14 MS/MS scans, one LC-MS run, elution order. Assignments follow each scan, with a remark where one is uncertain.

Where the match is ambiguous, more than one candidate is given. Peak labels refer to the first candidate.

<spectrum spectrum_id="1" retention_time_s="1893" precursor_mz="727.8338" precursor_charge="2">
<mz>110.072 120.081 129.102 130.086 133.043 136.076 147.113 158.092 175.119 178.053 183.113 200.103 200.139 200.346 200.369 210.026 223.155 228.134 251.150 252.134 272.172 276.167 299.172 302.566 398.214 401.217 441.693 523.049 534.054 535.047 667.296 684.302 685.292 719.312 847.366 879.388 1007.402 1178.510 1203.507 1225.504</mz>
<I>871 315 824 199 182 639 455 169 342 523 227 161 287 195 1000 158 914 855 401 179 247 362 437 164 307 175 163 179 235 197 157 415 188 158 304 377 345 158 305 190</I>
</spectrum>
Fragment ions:
223.155  a2
110.072  imm. H
129.102  y1-H2O
136.076  imm. Y
147.113  y1
251.150  b2
1203.507  y10
130.086  y1-NH3
1178.510  b10
Proposed peptide: HIDTAYAYENEK via the M+1 peak (low)

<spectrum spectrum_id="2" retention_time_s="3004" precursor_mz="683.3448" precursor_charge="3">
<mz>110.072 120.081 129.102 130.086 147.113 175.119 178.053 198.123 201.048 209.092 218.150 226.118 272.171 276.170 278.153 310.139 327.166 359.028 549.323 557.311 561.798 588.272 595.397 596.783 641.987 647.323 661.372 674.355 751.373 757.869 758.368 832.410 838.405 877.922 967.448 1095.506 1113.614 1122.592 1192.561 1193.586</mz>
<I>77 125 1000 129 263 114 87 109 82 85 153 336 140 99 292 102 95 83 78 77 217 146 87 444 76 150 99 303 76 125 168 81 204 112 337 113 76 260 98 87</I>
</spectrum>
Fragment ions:
129.102  y1-H2O
674.355  y12-H2O++
147.113  y1
218.150  y2
130.086  y1-NH3
120.081  imm. F
877.922  y15-NH3++
276.170  b2
110.072  imm. H
557.311  y10++
1113.614  y10
Proposed peptide: FKQDYDHPEKVDDLVAK via the M+1 peak (fairly high)
Elemental formula: C92H139N23O30; Matched intensity: 36%

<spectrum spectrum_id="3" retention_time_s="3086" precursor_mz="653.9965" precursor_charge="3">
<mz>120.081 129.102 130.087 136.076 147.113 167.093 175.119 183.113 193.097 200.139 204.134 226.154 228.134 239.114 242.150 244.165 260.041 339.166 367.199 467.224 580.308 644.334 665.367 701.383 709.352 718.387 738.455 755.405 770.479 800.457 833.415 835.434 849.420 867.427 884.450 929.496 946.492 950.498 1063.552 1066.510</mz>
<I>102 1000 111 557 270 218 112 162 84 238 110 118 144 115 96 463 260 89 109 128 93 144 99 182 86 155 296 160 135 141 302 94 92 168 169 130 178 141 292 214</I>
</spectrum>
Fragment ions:
129.102  y1-H2O
136.076  imm. Y
244.165  y2
147.113  y1
701.383  y6
867.427  b8
800.457  y7
929.496  y8
467.224  b4
226.154  y2-H2O
239.114  b2
130.087  y1-NH3
580.308  b5
709.352  b6
Proposed peptide: THEVIETGYEVDDVKPK via the M+1 peak (high)
Elemental formula: C86H135N21O31; Matched intensity: 46%; From protein: Rap-GAP domain-containing protein (GEV33_002713, A0A8J6HTR9)

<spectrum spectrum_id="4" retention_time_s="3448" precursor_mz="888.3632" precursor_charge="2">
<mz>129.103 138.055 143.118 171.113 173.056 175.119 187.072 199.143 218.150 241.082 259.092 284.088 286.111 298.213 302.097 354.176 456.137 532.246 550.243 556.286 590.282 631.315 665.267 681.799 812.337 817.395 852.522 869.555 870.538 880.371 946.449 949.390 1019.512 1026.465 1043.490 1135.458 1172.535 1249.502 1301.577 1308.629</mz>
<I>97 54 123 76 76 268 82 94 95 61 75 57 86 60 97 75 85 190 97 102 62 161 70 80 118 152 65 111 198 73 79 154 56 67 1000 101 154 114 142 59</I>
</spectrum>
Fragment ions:
1043.490  y8
175.119  y1
532.246  y4
631.315  y5
1172.535  y9
817.395  y6
1301.577  y10
302.097  internal DGE
456.137  b5-H2O
187.072  internal GE
173.056  b2
259.092  internal EE
1026.465  y8-NH3
241.082  internal EE-H2O
284.088  internal DGE-H2O
Proposed peptide: GDDGEEEPEWVNNER via the M+1 peak (high)
Elemental formula: C72H103N21O32; Matched intensity: 54%; From protein: Reticulocalbin-3 (GEV33_013324, A0A8J6L2S1)

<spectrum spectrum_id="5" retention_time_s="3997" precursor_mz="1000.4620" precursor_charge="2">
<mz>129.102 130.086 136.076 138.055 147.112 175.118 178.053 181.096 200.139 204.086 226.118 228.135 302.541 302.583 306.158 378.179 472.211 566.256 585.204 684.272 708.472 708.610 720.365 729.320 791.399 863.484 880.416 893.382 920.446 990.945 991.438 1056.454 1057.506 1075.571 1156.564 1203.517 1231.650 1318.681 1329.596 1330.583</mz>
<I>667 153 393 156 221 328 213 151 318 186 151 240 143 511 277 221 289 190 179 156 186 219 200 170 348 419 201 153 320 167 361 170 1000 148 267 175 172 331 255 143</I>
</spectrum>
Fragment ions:
1057.506  y9
991.438  parent-NH3++
791.399  y7
175.118  y1
920.446  y8
200.139  a2
472.211  b4
306.158  y2
1156.564  y10
228.135  b2
720.365  y6
990.945  parent-H2O++
Proposed peptide: NLEDENQVHEATLAEMR via the M+1 peak (fairly high)
Elemental formula: C81H131N25O32S; Matched intensity: 39%; From protein: Myosin heavy chain, non-muscle (GEV33_013563, A0A8J6LDN7)

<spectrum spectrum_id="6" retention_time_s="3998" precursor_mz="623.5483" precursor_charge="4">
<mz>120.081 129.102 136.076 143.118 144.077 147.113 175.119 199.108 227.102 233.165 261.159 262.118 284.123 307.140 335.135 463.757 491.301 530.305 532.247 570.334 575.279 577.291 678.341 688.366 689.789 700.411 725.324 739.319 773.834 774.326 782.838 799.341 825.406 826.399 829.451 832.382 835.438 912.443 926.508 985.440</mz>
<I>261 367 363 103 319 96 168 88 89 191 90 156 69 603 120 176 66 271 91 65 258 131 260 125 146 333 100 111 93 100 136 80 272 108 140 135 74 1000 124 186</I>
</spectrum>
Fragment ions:
700.411  y6
530.305  y4
463.757  y8++
175.119  y1
689.789  b11++
829.451  y7
782.838  b13++
926.508  y8
739.319  b12++
774.326  b13-NH3++
773.834  b13-H2O++
284.123  internal PEG
Proposed peptide: KWSDEC[Carbamidomethyl]REETGVSPEGINQLR via the M+1 peak (fairly high)
Elemental formula: C103H164N32O38S; Matched intensity: 24%

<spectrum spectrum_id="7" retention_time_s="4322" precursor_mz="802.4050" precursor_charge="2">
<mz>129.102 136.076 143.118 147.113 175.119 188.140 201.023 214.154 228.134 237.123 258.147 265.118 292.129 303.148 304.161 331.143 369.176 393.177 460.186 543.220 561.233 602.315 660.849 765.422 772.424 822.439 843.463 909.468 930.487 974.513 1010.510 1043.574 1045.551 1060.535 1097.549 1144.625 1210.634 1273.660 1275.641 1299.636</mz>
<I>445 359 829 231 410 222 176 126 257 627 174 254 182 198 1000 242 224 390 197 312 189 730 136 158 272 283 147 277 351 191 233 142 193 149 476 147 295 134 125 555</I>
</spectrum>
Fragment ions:
143.118  a1
602.315  y6
1299.636  b12
129.102  y1-H2O
930.487  y10
543.220  b4-H2O
772.424  y8
331.143  b2
147.113  y1
369.176  internal PAEA
303.148  a2
460.186  b3
561.233  b4
1144.625  y12
843.463  y9
1043.574  y11
1273.660  y13
Proposed peptide: [Carbamidomethyl]-IC[Carbamidomethyl]ETLSAGLPAEASK (fairly high)
Elemental formula: C67H114N18O25S; Matched intensity: 44%; From protein: glycogenin glucosyltransferase (GEV33_004062, A0A8J6HH77)

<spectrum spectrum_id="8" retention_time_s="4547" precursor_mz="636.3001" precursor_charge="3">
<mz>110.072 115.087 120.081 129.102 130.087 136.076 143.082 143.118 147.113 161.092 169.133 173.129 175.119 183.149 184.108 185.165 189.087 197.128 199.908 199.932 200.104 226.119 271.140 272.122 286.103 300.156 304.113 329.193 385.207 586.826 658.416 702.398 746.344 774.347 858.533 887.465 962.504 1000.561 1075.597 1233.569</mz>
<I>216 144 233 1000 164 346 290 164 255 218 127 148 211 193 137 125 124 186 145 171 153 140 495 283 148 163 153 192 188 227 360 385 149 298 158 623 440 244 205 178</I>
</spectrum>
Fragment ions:
129.102  y1-H2O
147.113  y1
120.081  imm. F
161.092  a2
110.072  imm. H
1233.569  y11
130.087  y1-NH3
304.113  b3
746.344  y6
286.103  b3-H2O
189.087  b2
Proposed peptide: TSDAAQVSTDALHDAFEK via the M+1 peak (fairly high)
Elemental formula: C80H124N22O32; Matched intensity: 29%; From protein: Laminin G domain-containing protein (GEV33_008051, A0A8J6HHD1)

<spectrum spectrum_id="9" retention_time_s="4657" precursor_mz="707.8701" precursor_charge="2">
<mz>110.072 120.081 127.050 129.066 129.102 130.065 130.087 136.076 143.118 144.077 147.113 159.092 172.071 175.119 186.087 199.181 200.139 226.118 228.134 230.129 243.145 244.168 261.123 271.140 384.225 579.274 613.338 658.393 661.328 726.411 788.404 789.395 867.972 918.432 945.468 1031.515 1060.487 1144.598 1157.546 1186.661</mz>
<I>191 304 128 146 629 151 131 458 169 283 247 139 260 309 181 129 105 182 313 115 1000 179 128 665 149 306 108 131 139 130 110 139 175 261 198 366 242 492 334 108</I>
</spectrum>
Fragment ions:
243.145  a2
271.140  b2
129.102  y1-H2O
1144.598  y10
1031.515  y9
144.077  a1
918.432  y8
172.071  b1
147.113  y1
244.168  y2
384.225  b3
789.395  y7
661.328  y6
159.092  imm. W
130.087  y1-NH3
613.338  y11-H2O++
Proposed peptide: [Carbamidomethyl]-NVIIEQSWGSPK (fairly high)
Elemental formula: C63H99N17O20; Matched intensity: 52%; From protein: Heat shock protein 60 (GEV33_000343, A0A8J6HYM6)

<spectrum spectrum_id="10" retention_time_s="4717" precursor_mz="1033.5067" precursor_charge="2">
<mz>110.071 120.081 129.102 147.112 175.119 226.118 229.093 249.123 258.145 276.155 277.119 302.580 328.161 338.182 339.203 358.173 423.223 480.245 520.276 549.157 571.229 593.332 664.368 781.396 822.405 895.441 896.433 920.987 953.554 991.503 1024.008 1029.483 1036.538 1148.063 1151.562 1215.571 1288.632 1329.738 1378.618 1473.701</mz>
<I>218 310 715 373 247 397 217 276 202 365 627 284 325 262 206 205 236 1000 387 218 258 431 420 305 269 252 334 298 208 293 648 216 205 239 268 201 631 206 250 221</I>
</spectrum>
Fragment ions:
480.245  y4
129.102  y1-H2O
1024.008  parent-H2O++
1288.632  y11
277.119  b2
593.332  y5
664.368  y6
147.112  y1
276.155  y2
896.433  b8-H2O
120.081  imm. F
249.123  a2
1151.562  y10
895.441  b16++
423.223  y3
110.071  imm. H
358.173  b3-H2O
1036.538  y9
258.145  y2-H2O
Proposed peptide: EFVESGKHDC[Carbamidomethyl]VLALGFEK via the M+1 peak (high)
Elemental formula: C92H141N23O29S; Matched intensity: 58%; From protein: Sterol carrier protein 2 (GEV33_005978, A0A8J6HNJ2)

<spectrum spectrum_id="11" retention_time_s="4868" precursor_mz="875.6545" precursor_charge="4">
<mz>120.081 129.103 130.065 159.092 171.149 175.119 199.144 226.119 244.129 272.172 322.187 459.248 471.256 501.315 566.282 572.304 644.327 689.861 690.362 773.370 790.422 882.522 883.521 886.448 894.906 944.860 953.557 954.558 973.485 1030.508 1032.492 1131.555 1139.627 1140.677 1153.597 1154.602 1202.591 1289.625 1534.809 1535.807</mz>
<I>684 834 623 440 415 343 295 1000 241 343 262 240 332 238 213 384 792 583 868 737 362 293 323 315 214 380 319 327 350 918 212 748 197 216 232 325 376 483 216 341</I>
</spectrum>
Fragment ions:
226.119  b2-H2O
1030.508  y9
644.327  y5
1131.555  y10
773.370  y6
120.081  imm. F
1289.625  y12
159.092  imm. W
572.304  b6
1202.591  y11
973.485  y8
175.119  y1
471.256  b5
886.448  y7
322.187  y2
244.129  b2
459.248  y3
894.906  b17++
566.282  y10++
Proposed peptide: DKGAVTPVKDQGQC[Carbamidomethyl]GSC[Carbamidomethyl]WSFSATGSLEGQHFR via the M+2 peak (fairly high)
Elemental formula: C148H225N45O50S2; Matched intensity: 53%

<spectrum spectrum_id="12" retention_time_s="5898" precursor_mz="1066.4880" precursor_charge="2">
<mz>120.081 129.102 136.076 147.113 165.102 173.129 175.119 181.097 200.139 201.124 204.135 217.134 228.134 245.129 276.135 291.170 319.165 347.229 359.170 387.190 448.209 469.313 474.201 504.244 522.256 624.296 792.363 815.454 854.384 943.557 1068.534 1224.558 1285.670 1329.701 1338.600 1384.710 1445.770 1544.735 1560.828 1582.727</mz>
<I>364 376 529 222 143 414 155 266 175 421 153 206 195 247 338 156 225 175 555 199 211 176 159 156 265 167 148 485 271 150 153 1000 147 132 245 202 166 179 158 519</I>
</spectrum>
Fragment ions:
1224.558  y9
359.170  internal PFN
136.076  imm. Y
1582.727  y12
201.124  b2
173.129  a2
129.102  y1-H2O
120.081  imm. F
854.384  y6
245.129  internal PF
1338.600  y10
147.113  y1
217.134  internal PF-CO
387.190  b4
624.296  y4
Proposed peptide: SLEGYPFNPC[Carbamidomethyl]LTEE[Carbamidomethyl]QYK (medium)

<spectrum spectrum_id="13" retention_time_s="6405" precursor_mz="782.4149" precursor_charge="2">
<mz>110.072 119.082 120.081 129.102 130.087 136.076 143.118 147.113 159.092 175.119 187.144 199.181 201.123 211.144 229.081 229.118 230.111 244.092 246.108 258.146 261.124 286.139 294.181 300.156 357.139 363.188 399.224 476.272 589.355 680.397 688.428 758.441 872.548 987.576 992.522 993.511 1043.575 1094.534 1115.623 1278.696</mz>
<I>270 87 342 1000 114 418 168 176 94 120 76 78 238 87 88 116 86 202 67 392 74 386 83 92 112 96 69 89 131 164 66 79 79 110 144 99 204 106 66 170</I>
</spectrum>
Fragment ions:
129.102  a1
136.076  imm. Y
258.146  a2
286.139  b2
201.123  internal LS
244.092  internal QD
147.113  y1
1278.696  y11
589.355  y5
130.087  y1-NH3
987.576  y9
363.188  y3
300.156  internal DAL
476.272  y4
872.548  y8
399.224  internal DALV
1115.623  y10
688.428  y6
Proposed peptide: [Carbamidomethyl]-VEYQDALVLLSEK (low); or VE[Carbamidomethyl]YQDALVLLSEK (very low)
Same sequence; the site is what is uncertain.

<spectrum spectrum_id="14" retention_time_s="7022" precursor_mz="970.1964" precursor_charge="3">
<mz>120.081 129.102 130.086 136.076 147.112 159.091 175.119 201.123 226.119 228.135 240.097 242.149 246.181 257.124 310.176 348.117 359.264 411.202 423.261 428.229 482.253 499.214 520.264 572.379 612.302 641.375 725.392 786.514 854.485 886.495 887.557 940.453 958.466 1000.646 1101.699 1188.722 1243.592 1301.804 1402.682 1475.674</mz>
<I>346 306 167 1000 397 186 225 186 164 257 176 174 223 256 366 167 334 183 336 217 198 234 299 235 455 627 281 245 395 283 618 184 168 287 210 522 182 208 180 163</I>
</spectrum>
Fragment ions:
136.076  imm. Y
887.557  y8
1188.722  y11
147.112  y1
359.264  y3
129.102  y1-H2O
1000.646  y9
228.135  internal LN
786.514  y7
572.379  y5
246.181  y2
428.229  b3
1101.699  y10
1301.804  y12
201.123  internal VT
159.091  imm. W
940.453  b9-H2O
411.202  b3-NH3
1243.592  b12
242.149  internal IAG
958.466  b9
130.086  y1-NH3
1475.674  b14-H2O
Proposed peptide: QWIAGDSVTVADYSLISTITTLNVLVK via the M+1 peak (high)
Elemental formula: C132H215N31O42; Matched intensity: 57%

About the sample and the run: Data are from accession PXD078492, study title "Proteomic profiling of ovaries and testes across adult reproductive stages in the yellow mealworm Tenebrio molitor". Organism of origin: Tenebrio molitor. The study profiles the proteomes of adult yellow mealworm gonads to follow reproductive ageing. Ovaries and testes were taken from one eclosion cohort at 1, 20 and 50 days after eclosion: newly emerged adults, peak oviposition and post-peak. Experimental condition: material: ovary; time: 1 days post-eclosion. The enzyme used for digestion was trypsin. The fragmentation method was HCD, and the measurements were made on Q Exactive HF.